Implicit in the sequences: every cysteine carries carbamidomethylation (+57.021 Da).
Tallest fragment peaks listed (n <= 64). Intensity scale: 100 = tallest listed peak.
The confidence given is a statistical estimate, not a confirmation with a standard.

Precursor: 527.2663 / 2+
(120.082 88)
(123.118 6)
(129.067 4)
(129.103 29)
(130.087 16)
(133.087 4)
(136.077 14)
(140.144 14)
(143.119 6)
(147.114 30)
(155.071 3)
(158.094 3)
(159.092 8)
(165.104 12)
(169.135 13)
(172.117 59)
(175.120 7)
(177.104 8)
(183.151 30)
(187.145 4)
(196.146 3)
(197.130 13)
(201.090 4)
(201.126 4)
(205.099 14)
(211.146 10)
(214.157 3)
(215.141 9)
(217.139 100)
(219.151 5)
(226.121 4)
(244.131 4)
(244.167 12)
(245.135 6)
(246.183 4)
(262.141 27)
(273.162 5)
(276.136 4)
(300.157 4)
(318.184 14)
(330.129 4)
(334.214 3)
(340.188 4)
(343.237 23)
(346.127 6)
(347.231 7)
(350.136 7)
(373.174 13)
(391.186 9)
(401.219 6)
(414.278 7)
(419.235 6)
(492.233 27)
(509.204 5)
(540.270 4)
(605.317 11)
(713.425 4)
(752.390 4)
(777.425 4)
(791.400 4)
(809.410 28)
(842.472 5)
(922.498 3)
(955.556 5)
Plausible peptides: {"MIGFLTEDK": "near certain"}
Chemical formula: C47H76N10O15S; Calculated monoisotopic mass: 1052.5212 Da; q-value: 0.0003; From protein: T-cell surface glycoprotein CD3 gamma chain (CD3G, P09693); Species: Homo sapiens; Residues the ladder does not order: none
Fragment assignments:
  120.082 imm F
  129.103 y1-H2O+
  130.087 y1-NH3+
  147.114 y1+
  177.104 int(GF-CO)
  187.145 int(LT-CO)
  197.130 int(LT-H2O)
  205.099 int(GF)
  215.141 int(LT)
  217.139 a2+
  244.131 y2-H2O+
  245.135 b2+
  262.141 y2+
  318.184 int(IGF)
  346.127 int(TED)
  373.174 y3-H2O+
  391.186 y3+
  419.235 int(GFLT)
  492.233 y4+
  605.317 y5+
  752.390 y6+
  791.400 y7-H2O+
  809.410 y7+
  922.498 y8+

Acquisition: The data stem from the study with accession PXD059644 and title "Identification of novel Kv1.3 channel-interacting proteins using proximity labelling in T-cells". Organism: Homo sapiens. Recorded for this sample: strain: Jurkat clone E6-1; material: cells; medium: RPMI-1640 with 10% FBS. The peptides result from digestion with trypsin. MS instrument: Q Exactive. Peaks come from MaxQuant's processed lists, in which most multiply charged fragments are given as 1+.